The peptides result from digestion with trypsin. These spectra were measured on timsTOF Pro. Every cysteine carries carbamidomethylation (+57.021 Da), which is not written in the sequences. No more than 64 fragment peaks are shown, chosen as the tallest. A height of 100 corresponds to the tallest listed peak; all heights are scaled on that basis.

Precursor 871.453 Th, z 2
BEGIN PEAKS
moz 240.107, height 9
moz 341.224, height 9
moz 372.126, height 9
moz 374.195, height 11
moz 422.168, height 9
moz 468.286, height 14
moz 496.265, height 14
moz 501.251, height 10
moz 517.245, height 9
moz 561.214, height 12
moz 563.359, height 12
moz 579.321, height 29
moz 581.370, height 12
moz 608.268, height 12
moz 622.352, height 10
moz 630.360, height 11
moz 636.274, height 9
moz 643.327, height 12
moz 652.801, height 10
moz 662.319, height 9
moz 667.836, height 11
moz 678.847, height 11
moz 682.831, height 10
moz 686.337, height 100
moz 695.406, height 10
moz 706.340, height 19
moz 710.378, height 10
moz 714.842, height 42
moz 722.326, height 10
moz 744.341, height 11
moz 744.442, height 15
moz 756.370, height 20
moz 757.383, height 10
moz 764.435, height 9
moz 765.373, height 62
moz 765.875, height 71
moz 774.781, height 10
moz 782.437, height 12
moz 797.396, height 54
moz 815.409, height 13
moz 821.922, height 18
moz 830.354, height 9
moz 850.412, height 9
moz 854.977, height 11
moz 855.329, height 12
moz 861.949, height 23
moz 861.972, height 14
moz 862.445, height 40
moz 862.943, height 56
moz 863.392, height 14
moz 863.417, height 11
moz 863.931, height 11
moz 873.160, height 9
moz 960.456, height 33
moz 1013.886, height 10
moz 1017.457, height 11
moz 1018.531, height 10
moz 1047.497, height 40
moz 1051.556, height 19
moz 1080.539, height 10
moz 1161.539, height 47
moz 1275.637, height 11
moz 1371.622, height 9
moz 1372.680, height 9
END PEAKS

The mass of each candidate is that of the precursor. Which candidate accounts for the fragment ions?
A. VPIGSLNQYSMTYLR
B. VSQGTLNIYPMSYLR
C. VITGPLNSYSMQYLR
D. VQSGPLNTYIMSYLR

Pick C, VITGPLNSYSMQYLR. Matched b and y ion counts: 1 for A, 1 for B, 14 for C and 2 for D.

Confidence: confident, 99%
Matched peaks:
y11 2+: 686.337
y13 2+ isotope: 765.875
y13 2+: 765.373
parent-NH3 2+: 862.943
y6: 797.396
y9: 1161.539
y12 2+: 714.842
parent-H2O 2+: 862.445
y8: 1047.497
y7: 960.456
y4: 579.321
y13-H2O 2+: 756.370
y12-NH3 2+: 706.340
y14 2+: 821.922
b5: 468.286
b6: 581.370
b6-H2O: 563.359
b8: 782.437
b7: 695.406
y5: 710.378
b8-H2O: 764.435